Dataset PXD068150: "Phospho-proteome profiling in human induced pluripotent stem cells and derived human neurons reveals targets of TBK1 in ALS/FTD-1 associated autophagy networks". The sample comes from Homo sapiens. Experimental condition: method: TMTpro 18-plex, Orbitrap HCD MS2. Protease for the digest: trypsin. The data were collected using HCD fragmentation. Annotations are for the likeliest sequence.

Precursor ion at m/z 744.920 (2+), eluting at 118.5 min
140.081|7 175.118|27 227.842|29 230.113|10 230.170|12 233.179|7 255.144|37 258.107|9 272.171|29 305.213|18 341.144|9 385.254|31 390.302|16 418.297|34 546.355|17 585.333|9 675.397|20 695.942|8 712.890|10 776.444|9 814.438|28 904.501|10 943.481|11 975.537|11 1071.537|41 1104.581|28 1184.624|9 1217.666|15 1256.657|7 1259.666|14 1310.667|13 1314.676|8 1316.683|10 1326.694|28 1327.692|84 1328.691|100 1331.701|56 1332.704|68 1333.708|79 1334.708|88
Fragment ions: 175.12 y1+, 272.17 y2+, 385.25 y3+, 585.33 y5+, 814.44 y7+, 943.48 y8+, 1071.54 y9+, 418.30 b1+, 546.36 b2+, 675.40 b3+, 776.44 b4+, 904.50 b5+, 975.54 b6+, 1104.58 b7+, 1217.67 b8+, 255.14 y2-NH3+, 390.30 a1+, 305.21 intact tag
Ranked matches:
* [TMTpro]-IQETQAELPR	confident, 99%
Molecular formula: C58[13C]7H110N16[15N]2O21
Matched intensity: 37%
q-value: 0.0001
Protein match: DNA replication licensing factor MCM6 (MCM6, Q14566)
Measured neutral mass: 1487.825 Da
Residues the ladder does not order: none